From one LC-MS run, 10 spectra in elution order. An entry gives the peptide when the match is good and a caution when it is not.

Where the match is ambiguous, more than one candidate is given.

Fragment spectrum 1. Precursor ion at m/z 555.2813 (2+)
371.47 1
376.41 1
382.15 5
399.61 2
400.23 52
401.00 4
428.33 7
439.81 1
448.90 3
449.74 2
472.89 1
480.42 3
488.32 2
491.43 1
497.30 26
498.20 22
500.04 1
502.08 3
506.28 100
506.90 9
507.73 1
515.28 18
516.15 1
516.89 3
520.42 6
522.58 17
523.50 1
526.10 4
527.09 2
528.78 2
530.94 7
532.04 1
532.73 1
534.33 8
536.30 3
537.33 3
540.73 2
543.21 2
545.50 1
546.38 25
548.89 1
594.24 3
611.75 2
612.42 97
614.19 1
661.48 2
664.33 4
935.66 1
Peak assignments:
b2-H3PO4	400.23
y4	428.33
b2-H2O	480.42
b3-H3PO4	497.30
parent-H3PO4²⁺	506.28
y5	515.28
y5 iso1	516.15
parent-H2O²⁺	546.38
y6-H2O	594.24
y6	612.42
b4-H2O	664.33
Assignment: (tmt)-ST(ph)PSGPVR
P(correct): 80%
Other candidates: (tmt)-S(ph)TPSGPVR 15%
Positional isomers that this scan does not fully resolve.

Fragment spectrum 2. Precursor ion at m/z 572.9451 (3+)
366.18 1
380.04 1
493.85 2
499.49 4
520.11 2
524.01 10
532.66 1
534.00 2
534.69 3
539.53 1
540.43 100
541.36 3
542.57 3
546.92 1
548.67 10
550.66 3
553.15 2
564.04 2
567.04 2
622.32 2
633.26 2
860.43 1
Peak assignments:
b8-H3PO4²⁺	493.85
y10²⁺	499.49
y5	520.11
parent-H3PO4³⁺	540.43
b8²⁺	542.57
y11²⁺	548.67
b9-H3PO4²⁺	550.66
b4-H3PO4	622.32
y9	860.43
Assignment: (tmt)-S(ph)HSVHGGLLGAGC(cam)R
P(correct): 55%
Other candidates: (tmt)-SHS(ph)VHGGLLGAGC(cam)R 35%
Positional isomers that this scan does not fully resolve.
Source protein: Leucine-rich repeat and fibronectin type-III domain-containing protein 4 (Lrfn4, Q80XU8)
Location: 609-622

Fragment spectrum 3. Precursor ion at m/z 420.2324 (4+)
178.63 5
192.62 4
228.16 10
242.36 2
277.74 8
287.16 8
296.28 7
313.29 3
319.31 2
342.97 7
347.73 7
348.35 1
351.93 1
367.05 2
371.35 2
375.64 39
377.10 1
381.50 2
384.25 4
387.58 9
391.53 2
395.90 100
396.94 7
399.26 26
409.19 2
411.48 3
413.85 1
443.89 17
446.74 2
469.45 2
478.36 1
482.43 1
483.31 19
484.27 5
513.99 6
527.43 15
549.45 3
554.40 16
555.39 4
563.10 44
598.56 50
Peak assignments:
b5²⁺	313.29
b6-H3PO4²⁺	347.73
y7³⁺	375.64
b2	384.25
b6-H2O²⁺	387.58
parent-H3PO4⁴⁺	395.90
y8³⁺	399.26
y5²⁺	443.89
b3	483.31
b3 iso1	484.27
y7-H3PO4²⁺	513.99
y6²⁺	527.43
y8-H3PO4²⁺	549.45
b4	554.40
b4 iso1	555.39
y7²⁺	563.10
y8²⁺	598.56
Assignment: (tmt)-GPVAAS(ph)PQK(tmt)ER
P(correct): 99%
Elemental formula: C64[13C]8H123N18[15N]2O23P
Calculated monoisotopic mass: 1676.9017 Da
Precursor mass error: -0.7 ppm
Source protein: A-kinase anchor protein 5 (Akap5, D3YVF0)
Location: 17-27

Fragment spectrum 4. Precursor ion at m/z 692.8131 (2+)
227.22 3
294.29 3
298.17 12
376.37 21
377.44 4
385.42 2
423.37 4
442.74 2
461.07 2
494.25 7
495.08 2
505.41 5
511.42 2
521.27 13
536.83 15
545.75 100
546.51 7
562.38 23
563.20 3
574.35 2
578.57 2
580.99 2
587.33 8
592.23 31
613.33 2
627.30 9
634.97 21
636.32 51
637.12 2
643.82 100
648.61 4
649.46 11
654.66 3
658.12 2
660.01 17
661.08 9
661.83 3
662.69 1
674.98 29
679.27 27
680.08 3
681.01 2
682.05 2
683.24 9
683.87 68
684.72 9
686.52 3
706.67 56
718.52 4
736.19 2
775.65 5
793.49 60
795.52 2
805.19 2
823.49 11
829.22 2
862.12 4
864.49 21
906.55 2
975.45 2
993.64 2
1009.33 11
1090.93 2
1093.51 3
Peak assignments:
b3-H3PO4	294.29
y1	376.37
y1 iso1	377.44
b4-H3PO4	423.37
b5-H3PO4	494.25
b5-H3PO4 iso1	495.08
y2	505.41
b4	521.27
y9-H2O²⁺	536.83
y9²⁺	545.75
y3	562.38
y3 iso1	563.20
y10-H3PO4²⁺	587.33
b5	592.23
y10-H2O²⁺	627.30
y10²⁺	636.32
parent-H3PO4²⁺	643.82
y4	649.46
b6	679.27
b6 iso1	680.08
parent-H2O²⁺	683.87
y5	706.67
b7	736.19
y6	793.49
b8	823.49
y7	864.49
y8-H2O	975.45
b10	1009.33
Assignment: (ac)-AT(ph)PEASGSGEK(tmt)
P(correct): 99%
Elemental formula: C51[13C]4H91N13[15N]O25P
Calculated monoisotopic mass: 1383.6122 Da
Precursor mass error: -0.4 ppm
Source protein: Cytochrome b5 type B (Cyb5b, Q9CQX2)
Location: 2-12

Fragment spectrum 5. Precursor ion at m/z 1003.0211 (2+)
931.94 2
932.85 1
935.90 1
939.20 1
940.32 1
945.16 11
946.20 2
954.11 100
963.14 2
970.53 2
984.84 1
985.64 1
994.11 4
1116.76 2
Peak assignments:
parent-H3PO4²⁺	954.11
parent-H2O²⁺	994.11
Assignment: (tmt)-TLTSGSRES(ph)NISSK(tmt)
P(correct): 15%
Other candidates: (tmt)-TLTSGSRESNIS(ph)SK(tmt) 10%; (tmt)-TLTSGSRESNISS(ph)K(tmt) 10%; (tmt)-TLTSGS(ph)RESNISSK(tmt) 5%
Positional isomers that this scan does not fully resolve.

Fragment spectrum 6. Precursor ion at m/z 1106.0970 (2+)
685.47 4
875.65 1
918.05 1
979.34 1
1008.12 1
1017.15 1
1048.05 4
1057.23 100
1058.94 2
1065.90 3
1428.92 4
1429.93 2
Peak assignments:
b4-H3PO4	685.47
b6	979.34
parent-H3PO4²⁺	1057.23
y9	1428.92
y9 iso1	1429.93
Assignment: (tmt)-EEQS(ph)PVK(tmt)AEVAEK(tmt)
P(correct): 90%
Elemental formula: C85[13C]12H163N19[15N]3O33P
Calculated monoisotopic mass: 2210.1804 Da
Precursor mass error: -0.4 ppm
Source protein: Microtubule-associated protein 1B (Map1b, P14873)
Location: 611-623

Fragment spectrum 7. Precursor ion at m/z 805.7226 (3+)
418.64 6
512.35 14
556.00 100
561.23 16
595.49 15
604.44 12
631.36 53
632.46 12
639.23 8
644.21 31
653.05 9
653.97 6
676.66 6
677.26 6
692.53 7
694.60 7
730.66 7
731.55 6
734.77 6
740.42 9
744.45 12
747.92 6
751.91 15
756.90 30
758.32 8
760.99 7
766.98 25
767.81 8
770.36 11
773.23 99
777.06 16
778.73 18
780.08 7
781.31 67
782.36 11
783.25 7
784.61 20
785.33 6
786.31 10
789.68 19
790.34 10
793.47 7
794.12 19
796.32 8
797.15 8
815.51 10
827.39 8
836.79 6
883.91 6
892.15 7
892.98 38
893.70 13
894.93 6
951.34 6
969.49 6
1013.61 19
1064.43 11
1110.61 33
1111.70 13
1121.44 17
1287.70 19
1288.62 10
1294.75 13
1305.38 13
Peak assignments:
b5²⁺	418.64
b8-H3PO4²⁺	512.35
y11²⁺	556.00
b8²⁺ or b9-H3PO4²⁺	561.23
b10-H3PO4²⁺	604.44
y6	631.36
y6 iso1	632.46
b10-H2O²⁺	644.21
b11-H3PO4²⁺	653.05
y14²⁺	676.66
y7	744.45
b13-H3PO4²⁺	751.91
parent-H3PO4³⁺	773.23
y16²⁺	790.34
y8	815.51
b14-H2O²⁺	827.39
b15-H2O²⁺	883.91
b15²⁺	892.98
b6	951.34
y10	1013.61
b7	1064.43
y11	1110.61
y11 iso1	1111.70
b8	1121.44
y13	1294.75
Assignment: (tmt)-QS(ph)SHSDLGPSPPTALPSSANR
P(correct): 45%
Other candidates: (tmt)-QSS(ph)HSDLGPSPPTALPSSANR 35%; (tmt)-QSSHS(ph)DLGPSPPTALPSSANR 15%
Positional isomers that this scan does not fully resolve.
Source protein: Cortactin-binding protein 2 (Cttnbp2, B9EJA2)
Location: 358-378

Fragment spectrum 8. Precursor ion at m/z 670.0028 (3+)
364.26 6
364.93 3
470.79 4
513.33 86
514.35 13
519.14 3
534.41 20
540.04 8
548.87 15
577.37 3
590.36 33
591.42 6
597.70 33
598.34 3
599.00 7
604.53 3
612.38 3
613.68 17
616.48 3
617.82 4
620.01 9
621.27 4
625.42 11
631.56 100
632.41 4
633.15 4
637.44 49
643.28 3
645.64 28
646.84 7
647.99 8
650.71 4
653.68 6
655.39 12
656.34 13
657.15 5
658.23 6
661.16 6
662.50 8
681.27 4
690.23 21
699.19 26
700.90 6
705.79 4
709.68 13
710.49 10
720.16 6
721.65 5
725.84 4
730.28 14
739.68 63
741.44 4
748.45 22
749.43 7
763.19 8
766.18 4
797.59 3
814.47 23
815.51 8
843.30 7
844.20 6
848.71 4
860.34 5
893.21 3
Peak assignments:
y4	513.33
y4 iso1	514.35
y10²⁺	534.41
b4	590.36
b4 iso1	591.42
b10²⁺	597.70
y11²⁺	617.82
parent-H3PO4³⁺	637.44
b11²⁺	655.39
y13²⁺	709.68
b13-H2O²⁺	739.68
y7	814.47
y7 iso1	815.51
Assignment: (tmt)-TSTAPSS(ph)PGVDSVPLQR
P(correct): 90%
Other candidates: (tmt)-TSTAPS(ph)SPGVDSVPLQR 5%
Positional isomers that this scan does not fully resolve.
Elemental formula: C79[13C]4H140N22[15N]O32P
Calculated monoisotopic mass: 2006.9877 Da
Precursor mass error: -0.6 ppm
Source protein: Catenin delta-2 (Ctnnd2, O35927)
Location: 452-468

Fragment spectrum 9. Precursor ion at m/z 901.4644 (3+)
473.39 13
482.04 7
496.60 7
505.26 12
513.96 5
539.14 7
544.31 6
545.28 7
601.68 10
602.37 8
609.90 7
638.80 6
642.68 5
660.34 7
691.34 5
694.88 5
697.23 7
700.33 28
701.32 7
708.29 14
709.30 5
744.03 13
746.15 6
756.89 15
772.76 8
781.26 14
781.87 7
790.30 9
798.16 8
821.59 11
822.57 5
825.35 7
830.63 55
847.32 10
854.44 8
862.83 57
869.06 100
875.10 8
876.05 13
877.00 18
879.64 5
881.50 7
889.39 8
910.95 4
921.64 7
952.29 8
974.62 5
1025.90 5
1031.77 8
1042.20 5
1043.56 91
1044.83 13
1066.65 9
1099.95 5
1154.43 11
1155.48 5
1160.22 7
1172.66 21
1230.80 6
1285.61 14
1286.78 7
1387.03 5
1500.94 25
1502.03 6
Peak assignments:
y2	505.26
b4-H3PO4	544.31
b8²⁺	545.28
b9²⁺	601.68
b10-H3PO4²⁺	609.90
b11-H3PO4²⁺	660.34
b11-H2O²⁺	700.33
b12-H2O²⁺	756.89
b13-H3PO4²⁺	781.26
b13-H2O²⁺	821.59
a6	825.35
b13²⁺	830.63
y5	847.32
b7-H3PO4	854.44
parent-H3PO4³⁺	869.06
y13²⁺	876.05
b15-H3PO4²⁺	879.64
b7	952.29
b17²⁺	1042.20
y7	1043.56
y17²⁺	1066.65
y8	1172.66
y9	1285.61
y9 iso1	1286.78
y11	1500.94
y11 iso1	1502.03
Assignment: (tmt)-SSS(ph)APNVHINTIEPVNIDEK(tmt)
P(correct): 40%
Other candidates: (tmt)-SS(ph)SAPNVHINTIEPVNIDEK(tmt) 35%; (tmt)-S(ph)SSAPNVHINTIEPVNIDEK(tmt) 20%
Positional isomers that this scan does not fully resolve.
Source protein: Isoform 1 of Serine/threonine-protein kinase B-raf (Braf, P28028-1)
Location: 346-365

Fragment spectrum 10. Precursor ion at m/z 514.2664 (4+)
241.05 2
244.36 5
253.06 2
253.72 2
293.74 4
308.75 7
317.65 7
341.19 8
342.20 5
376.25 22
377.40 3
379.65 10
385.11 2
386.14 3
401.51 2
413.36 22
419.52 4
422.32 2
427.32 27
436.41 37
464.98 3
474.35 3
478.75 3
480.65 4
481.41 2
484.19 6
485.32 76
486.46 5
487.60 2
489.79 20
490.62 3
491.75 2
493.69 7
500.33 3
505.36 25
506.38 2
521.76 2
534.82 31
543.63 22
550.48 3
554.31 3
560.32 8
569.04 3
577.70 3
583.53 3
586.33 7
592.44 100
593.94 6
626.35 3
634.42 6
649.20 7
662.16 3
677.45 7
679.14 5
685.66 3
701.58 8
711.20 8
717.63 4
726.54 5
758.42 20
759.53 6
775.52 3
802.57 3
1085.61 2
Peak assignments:
y1	376.25
y4²⁺	379.65
y5²⁺	436.41
b2	505.36
b2 iso1	506.38
y7²⁺	550.48
y12³⁺	560.32
b8²⁺ or b3	592.44
y4	758.42
y4 iso1	759.53
y11²⁺	775.52
Assignment: (tmt)-M(ox)QSFSEVELHNMK(tmt)
P(correct): 99%
Elemental formula: C83[13C]8H146N20[15N]2O27S2
Calculated monoisotopic mass: 2053.0378 Da
Precursor mass error: -0.6 ppm
Source protein: Dystroglycan 1 (Dag1, Q62165)
Location: 212-224

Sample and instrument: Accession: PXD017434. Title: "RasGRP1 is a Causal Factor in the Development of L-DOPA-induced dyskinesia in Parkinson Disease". Source organism: Mus musculus. The study asks how striatal RasGRP1 contributes to L-DOPA-induced dyskinesia in a 6-hydroxydopamine lesioned mouse model of Parkinson disease. Striatum from wild type and RasGRP1 knockout mice treated with L-DOPA was analysed by TMT-labelled phosphoproteomics, with both genotypes multiplexed in each plex. Conditions of this sample: material: striatum; treatment: L-DOPA; extract: phosphopeptide enrichment (Fe-NTA). The peptides come from proteins digested with trypsin. Fragmentation was carried out by CID, with Orbitrap Fusion as the instrument. Low-resolution MS/MS; allow 0.5 m/z on fragment masses.